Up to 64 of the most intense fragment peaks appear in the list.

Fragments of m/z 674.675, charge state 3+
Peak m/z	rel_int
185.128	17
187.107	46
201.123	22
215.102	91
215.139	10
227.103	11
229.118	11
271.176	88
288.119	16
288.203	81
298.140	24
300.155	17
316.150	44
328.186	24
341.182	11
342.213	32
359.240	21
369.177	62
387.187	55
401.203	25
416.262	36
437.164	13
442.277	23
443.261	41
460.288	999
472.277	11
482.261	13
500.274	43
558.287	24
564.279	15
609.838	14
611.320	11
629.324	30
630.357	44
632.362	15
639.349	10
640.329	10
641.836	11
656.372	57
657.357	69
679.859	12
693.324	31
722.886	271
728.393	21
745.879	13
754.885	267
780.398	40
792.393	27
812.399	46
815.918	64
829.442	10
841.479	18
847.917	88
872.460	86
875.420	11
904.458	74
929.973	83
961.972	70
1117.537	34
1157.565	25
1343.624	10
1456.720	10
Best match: VDIADPELLELVEM(ox)ELR and a sodium ion in place of a proton (+21.982 Da), position not fixed by the fragments
Match probability: 90%
Matched peaks: a2 (187.107), b2 (215.102), y2-NH3 (271.176), y2 (288.203), DIA internal (300.155), b3 (328.186), y4 (564.279), y5-CH4SO (629.324), y5 (693.324), y12-CH4SO++ (722.886), y6-CH4SO (728.393), y12-H2O++ (745.879), y12++ (754.885), y13-CH4SO++ (780.398), y6 (792.393), y13++ (812.399), y14-CH4SO++ (815.918), y7-CH4SO (841.479), y14++ (847.917), y15-CH4SO++ (872.460), b8 (875.420), y15++ (904.458), y16-CH4SO++ (929.973), y16++ (961.972), b10 (1117.537)

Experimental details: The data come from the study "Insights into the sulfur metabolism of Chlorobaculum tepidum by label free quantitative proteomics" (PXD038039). Organism: Chlorobaculum tepidum TLS. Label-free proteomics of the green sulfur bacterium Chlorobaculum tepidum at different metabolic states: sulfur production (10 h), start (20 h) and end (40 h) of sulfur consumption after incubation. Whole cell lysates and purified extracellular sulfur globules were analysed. Sample details: material: whole cell lysate; time: 40 hours post incubation. Enzyme: trypsin. Fragmentation method: HCD.